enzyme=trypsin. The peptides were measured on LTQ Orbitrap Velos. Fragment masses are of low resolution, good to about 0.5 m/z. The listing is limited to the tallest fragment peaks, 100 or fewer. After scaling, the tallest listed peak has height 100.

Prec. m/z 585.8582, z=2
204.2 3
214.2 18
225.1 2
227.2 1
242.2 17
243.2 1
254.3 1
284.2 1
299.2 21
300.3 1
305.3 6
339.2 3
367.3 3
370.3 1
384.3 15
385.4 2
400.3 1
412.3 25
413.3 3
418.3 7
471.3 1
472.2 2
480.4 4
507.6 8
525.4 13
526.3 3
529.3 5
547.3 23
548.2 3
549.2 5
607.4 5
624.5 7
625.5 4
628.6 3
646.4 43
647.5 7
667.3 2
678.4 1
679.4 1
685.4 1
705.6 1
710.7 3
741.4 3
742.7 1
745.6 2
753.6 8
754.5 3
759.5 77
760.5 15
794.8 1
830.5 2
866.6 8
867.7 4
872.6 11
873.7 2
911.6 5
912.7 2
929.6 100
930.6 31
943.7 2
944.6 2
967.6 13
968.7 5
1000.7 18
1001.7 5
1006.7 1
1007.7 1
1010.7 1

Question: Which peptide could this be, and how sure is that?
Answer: [+57.0215]-LAGILVELTGK [highly likely, 85%] / another sequence or form [less likely, 15%]

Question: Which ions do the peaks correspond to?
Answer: 204.2 y_2, 305.3 y_3, 418.3 y_4, 547.3 y_5, 646.4 y_6, 759.5 y_7, 872.6 y_8, 929.6 y_9, 1000.7 y_10, 242.2 b_2, 299.2 b_3, 412.3 b_4, 525.4 b_5, 624.5 b_6, 753.6 b_7, 866.6 b_8, 967.6 b_9, 529.3 y_5-18, 741.4 y_7-18, 911.6 y_9-18, 214.2 a_2, 384.3 a_4, 413.3 b_4 13C, 526.3 b_5 13C, 548.2 y_5 13C, 647.5 y_6 13C, 754.5 b_7 13C, 760.5 y_7 13C, 867.7 b_8 13C, 873.7 y_8 13C, 912.7 y_9-18 13C, 930.6 y_9 13C, 968.7 b_9 13C, 1001.7 y_10 13C